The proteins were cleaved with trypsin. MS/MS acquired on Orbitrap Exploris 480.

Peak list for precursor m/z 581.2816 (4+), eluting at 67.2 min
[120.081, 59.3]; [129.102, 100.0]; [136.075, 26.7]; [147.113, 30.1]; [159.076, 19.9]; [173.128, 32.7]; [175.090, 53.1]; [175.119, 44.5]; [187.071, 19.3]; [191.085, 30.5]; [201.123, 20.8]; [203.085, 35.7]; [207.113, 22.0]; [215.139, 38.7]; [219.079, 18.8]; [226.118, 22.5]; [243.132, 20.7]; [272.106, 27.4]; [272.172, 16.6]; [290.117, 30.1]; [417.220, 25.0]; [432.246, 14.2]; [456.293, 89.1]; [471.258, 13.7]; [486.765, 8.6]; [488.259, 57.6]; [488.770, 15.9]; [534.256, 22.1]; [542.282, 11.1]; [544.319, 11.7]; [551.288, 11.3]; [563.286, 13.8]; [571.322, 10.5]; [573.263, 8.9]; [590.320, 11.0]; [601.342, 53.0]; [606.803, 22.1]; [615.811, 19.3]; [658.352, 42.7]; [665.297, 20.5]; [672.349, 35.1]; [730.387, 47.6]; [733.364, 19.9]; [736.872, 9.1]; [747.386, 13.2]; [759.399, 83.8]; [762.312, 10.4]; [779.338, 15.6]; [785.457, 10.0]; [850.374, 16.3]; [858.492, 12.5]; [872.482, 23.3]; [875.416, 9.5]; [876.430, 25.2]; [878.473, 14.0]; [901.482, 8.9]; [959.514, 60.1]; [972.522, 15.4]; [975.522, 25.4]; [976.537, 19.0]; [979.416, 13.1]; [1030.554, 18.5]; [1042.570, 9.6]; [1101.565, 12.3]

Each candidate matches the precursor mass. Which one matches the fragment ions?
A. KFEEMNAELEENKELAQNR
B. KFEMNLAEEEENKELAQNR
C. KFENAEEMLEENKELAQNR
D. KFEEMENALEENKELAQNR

A: KFEEMNAELEENKELAQNR. b and y ions with a match: 17 for A, 11 for B, 13 for C and 15 for D.

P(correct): 99%
Annotated peaks:
Imm-F: 120.081
y(1): 175.119
y(3): 417.220
y(8) 2+: 486.765
y(4): 488.259
b(4): 534.256
y(9)-H2O 2+: 542.282
y(9) 2+: 551.288
y(5): 601.342
y(10)-H2O 2+: 606.803
y(10) 2+: 615.811
b(5): 665.297
y(11) 2+: 672.349
y(6): 730.387
y(12) 2+: 736.872
b(6)-NH3: 762.312
b(6): 779.338
b(7): 850.374
y(8): 972.522
b(8): 979.416
y(9): 1101.565